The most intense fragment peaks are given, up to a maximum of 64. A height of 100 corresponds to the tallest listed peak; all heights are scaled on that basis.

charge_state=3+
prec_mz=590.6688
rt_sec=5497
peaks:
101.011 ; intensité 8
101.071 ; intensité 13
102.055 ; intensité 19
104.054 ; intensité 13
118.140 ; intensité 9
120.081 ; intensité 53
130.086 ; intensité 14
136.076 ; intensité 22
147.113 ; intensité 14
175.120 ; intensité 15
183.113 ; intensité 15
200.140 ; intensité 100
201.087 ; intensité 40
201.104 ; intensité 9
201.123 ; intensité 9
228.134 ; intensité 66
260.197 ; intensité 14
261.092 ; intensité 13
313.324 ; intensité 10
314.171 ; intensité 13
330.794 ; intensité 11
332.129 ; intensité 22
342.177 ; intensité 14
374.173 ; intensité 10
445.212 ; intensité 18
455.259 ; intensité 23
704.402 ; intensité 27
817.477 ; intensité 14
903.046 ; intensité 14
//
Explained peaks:
  147.113 y1
  260.197 y2
  704.402 y6
  228.134 b2
  342.177 b3
  455.259 b4
  130.086 y1-NH3
  200.140 a2
  201.087 internal-AE
  261.092 internal-EM
  314.171 internal-AEI
  332.129 internal-AEM
  374.173 internal-EML
  445.212 internal-IAEM
  101.071 Q immonium
  102.055 E immonium
  104.054 M immonium
Leading candidate: NINIVQAAEIAEMLIK
Probability: 0.90
Mods: none
Molecular formula: C78H136N20O24S
Mass error: +5.0 ppm
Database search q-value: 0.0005
Measured neutral mass: 1768.985 Da
Order taken from the database: N1-I2, V5-I10, A11-L14

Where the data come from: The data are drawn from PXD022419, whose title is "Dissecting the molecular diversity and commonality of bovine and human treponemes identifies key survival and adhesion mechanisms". Sample conditions: material: cell pellet. Enzyme: trypsin. MS/MS acquired on Q Exactive.